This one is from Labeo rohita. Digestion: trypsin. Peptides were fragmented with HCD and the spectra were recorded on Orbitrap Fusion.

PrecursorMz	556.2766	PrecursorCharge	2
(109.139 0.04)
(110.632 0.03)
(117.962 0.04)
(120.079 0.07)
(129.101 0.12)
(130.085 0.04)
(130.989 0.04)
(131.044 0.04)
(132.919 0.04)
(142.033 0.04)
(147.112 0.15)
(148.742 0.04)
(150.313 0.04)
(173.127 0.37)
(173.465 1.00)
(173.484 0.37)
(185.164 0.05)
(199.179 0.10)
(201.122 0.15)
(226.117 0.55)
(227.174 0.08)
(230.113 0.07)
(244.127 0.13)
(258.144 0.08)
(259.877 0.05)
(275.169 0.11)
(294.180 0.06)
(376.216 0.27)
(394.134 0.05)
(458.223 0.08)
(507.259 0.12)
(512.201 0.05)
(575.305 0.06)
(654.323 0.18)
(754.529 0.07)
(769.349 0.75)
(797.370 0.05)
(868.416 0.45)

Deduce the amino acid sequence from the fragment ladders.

Precursor: m/z 556.2766; charge: 2+; neutral mass: 1110.539 Da.

We read the y series from the C-terminus, starting from water plus a proton (19.018):
y1 147.112: +128.094 = K
y2 275.169: +128.057 = Q
y3 376.216: +101.047 = T
y4 507.259: +131.043 = M
y5 654.323: +147.064 = F
y6 769.349: +115.026 = D
y7 868.416: +99.067 = V
Remainder from the last y ion to MH+: 243.13 = maybe D + K, or R + S; order not shown

b ladder (N-terminus first), start = proton (1.007):
b1 131.044: +130.037 = S with the terminal +43.01
b2 244.127: +113.083 = L/I
b4 458.223: +214.096 = maybe D + V; order not shown

Calculated mass 1110.538 Da; matched peptide (+43.01)-SLVDFMTQK. The ladders do not distinguish L from I.

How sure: 90%
Fragment annotation: y(1) at 147.11; y(2) at 275.17; y(3) at 376.22; y(4) at 507.26; y(5) at 654.32; y(6) at 769.35; y(7) at 868.42; b(1) at 131.04; b(2) at 244.13; b(4) at 458.22; y(1)-H2O at 129.10; y(1)-NH3 at 130.09; y(2)-NH3 at 258.14; b(2)-H2O at 226.12; internal TQ at 230.11; immonium F at 120.08